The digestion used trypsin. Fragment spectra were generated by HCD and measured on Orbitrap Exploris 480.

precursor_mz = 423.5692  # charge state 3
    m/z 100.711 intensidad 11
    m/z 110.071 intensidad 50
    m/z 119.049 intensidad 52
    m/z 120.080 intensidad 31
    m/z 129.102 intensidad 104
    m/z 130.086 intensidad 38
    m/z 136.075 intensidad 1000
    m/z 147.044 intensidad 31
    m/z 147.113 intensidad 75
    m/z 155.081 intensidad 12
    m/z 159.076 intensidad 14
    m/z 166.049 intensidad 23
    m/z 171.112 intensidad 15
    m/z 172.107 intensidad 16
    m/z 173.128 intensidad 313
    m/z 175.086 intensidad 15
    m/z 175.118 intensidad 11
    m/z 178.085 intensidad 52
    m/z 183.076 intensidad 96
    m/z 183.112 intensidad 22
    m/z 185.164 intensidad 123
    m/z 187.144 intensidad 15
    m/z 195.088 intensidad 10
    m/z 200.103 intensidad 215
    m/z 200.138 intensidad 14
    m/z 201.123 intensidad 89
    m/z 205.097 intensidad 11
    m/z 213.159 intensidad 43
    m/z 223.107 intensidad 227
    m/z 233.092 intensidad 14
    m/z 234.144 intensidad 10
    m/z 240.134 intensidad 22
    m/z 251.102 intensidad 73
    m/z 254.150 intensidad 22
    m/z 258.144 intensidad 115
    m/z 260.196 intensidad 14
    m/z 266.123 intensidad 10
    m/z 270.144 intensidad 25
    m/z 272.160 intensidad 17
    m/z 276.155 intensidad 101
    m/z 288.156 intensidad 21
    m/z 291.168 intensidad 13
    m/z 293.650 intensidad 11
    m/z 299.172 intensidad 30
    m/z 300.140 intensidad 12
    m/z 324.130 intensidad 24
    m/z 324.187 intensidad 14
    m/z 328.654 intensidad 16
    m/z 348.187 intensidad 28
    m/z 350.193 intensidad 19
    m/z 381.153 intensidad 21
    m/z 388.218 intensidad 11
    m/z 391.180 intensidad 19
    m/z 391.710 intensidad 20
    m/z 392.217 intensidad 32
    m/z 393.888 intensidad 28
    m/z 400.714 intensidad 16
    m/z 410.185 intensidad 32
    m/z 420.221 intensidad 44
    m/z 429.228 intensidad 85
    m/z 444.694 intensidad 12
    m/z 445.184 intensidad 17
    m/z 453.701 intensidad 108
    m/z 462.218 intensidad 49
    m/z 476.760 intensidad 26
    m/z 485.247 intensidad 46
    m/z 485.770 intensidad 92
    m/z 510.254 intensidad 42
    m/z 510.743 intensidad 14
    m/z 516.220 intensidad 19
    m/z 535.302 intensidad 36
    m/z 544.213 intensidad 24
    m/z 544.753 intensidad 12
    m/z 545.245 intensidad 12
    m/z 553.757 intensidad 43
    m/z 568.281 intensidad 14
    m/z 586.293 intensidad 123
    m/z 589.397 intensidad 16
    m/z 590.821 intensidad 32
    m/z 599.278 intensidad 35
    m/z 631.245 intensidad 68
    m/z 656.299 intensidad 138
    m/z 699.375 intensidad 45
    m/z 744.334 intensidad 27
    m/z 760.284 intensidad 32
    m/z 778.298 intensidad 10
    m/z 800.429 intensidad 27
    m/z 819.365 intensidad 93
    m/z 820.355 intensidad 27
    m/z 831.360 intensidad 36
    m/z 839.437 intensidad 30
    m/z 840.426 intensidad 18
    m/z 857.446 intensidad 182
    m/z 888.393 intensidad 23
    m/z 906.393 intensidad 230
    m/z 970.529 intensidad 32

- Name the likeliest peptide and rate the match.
  AQVLGTITHNSK - high

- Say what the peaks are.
  147.113 (y1+); 234.144 (y2+); 348.187 (y3+); 485.247 (y4+); 586.293 (y5+); 293.650 (y5++); 699.375 (y6+); 350.193 (y6++); 800.429 (y7+); 400.714 (y7++); 857.446 (y8+); 429.228 (y8++); 970.529 (y9+); 485.770 (y9++); 535.302 (y10++); 200.103 (b2+); 299.172 (b3+); 129.102 (y1-H2O+); 130.086 (y1-NH3+); 568.281 (y5-H2O+); 391.710 (y7-H2O++); 839.437 (y8-H2O+); 840.426 (y8-NH3+); 420.221 (y8-H2O++); 476.760 (y9-H2O++); 590.821 (y11-NH3++); 183.076 (b2-NH3+); 172.107 (a2+); 254.150 (internal-LGT-H2O); 272.160 (internal-LGT); 110.071 (H immonium)
Probably co-isolated: YSLSYGHADEK (3+, m/z 423.86): 251.102 (b2+); 276.155 (y2+); 391.180 (y3+); 462.218 (y4+); 599.278 (y5+); 656.299 (y6+); 819.365 (y7+); 906.393 (y8+)